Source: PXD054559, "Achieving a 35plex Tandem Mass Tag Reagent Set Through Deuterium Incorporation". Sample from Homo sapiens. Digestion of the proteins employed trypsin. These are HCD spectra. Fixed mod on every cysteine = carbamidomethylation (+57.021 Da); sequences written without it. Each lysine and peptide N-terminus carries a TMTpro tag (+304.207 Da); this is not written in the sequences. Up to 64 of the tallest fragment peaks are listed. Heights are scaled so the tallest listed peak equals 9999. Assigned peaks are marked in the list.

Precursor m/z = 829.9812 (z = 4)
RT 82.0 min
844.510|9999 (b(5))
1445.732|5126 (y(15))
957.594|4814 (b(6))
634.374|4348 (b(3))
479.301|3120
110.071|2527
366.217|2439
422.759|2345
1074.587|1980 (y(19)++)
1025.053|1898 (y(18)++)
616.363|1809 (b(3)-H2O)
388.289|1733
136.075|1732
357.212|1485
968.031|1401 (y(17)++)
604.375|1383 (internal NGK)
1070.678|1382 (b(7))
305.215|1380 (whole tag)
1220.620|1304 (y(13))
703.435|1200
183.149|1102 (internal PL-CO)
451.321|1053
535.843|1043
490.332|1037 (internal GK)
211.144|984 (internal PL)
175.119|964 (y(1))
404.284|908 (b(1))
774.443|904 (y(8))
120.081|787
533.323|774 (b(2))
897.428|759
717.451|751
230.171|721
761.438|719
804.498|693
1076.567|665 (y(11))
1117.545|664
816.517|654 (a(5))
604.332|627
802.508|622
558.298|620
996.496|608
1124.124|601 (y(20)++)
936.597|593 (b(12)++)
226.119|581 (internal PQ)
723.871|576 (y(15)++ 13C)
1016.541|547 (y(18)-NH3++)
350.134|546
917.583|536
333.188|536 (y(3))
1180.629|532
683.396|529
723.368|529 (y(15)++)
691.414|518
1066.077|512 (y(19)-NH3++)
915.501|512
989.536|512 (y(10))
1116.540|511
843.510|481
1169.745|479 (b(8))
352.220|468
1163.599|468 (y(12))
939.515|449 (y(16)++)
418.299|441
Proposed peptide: VETPLLLVVNGKPQGSSSQAVATVASR
Confidence: 0.99
Next best: none in contention
Modifications: only the fixed ones; Chemical formula: C133[13C]14H252N36[15N]4O45; Theoretical neutral mass: 3315.9011 Da; Share of listed intensity explained: 62%; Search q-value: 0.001; Measured neutral mass: 3315.896 Da; Stretches of unproven order: P4-L5, P13-Q14, S18-Q19, A20-V24, A25-S26